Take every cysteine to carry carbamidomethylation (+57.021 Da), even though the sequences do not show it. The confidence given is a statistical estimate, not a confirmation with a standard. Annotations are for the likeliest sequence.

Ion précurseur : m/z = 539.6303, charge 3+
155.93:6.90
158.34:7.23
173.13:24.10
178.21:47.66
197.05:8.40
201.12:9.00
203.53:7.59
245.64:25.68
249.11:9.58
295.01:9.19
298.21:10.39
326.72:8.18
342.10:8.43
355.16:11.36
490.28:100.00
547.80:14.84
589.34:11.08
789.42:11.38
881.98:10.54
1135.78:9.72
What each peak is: {"490.28": "y4", "245.64": "y4++", "173.13": "a2", "789.42": "y7", "589.34": "y5", "201.12": "b2"}
Assignment: TVLWTAGVEAVPFAR, 90%
Modified residues: none
Theoretical neutral mass: 1615.8722 Da
Intensity explained: 52%
Order not shown by the fragments: T1-V2, L3-V8, E9-A10, P12-R15

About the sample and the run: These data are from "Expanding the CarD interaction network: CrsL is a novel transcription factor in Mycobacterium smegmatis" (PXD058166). The origin of the sample is Mycolicibacterium smegmatis. Experimental condition: material: cells; genotype: wild type (untagged); time: stationary phase (24 h); medium: Middlebrook 7H9 with 0.2% glycerol and 0.05% Tween 80; extract: anti-FLAG immunoprecipitation eluate. Digestion was done with trypsin. Measured on Orbitrap Fusion Lumos (HCD).